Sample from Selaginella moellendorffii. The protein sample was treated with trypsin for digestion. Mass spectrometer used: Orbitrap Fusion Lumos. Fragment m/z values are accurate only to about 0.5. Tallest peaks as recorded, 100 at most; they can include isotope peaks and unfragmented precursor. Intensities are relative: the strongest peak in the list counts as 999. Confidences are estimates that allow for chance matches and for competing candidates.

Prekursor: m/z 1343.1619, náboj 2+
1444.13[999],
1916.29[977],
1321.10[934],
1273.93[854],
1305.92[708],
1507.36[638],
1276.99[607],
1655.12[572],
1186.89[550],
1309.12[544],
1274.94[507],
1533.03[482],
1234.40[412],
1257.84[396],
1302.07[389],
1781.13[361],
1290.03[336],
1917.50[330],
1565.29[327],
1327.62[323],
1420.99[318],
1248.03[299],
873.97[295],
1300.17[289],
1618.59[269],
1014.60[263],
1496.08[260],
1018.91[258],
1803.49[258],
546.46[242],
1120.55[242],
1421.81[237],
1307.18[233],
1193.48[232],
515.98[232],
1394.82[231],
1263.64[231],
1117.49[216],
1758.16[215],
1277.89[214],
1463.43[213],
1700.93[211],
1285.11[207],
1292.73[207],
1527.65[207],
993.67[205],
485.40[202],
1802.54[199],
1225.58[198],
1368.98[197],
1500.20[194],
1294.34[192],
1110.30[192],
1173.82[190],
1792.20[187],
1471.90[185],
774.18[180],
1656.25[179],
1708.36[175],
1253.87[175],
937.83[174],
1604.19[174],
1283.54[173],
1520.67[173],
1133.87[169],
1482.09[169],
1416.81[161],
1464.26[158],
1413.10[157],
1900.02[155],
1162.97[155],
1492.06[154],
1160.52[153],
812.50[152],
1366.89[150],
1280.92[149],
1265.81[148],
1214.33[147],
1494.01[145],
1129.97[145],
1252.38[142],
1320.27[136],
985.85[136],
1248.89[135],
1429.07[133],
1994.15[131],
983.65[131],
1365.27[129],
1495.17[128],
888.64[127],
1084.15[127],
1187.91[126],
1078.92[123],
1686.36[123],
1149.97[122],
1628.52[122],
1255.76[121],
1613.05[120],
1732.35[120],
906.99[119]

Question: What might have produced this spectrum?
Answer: ATQQDILNFFSFSGEIQNVELER
Posterior probability: 99%
Also possible: none

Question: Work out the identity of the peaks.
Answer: 546.46 y4+, 1014.60 b9-NH3+, 1129.97 y9+, 1186.89 y10+, 1187.91 y10+ isotope, 1193.48 y20++, 1265.81 b11+, 1273.93 y11+, 1274.94 y11+ isotope, 1394.82 b12-H2O+, 1413.10 b12+, 1420.99 y12+, 1421.81 y12+ isotope, 1482.09 b13-H2O+, 1655.12 y14+, 1656.25 y14+ isotope, 1781.13 b16-H2O+, 1916.29 y16+

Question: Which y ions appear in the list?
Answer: y4, y9, y10, y11, y12, y14, y16 and y20.

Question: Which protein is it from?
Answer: RRM domain-containing protein (SELMODRAFT_47823, D8SY39), residues 17 to 39.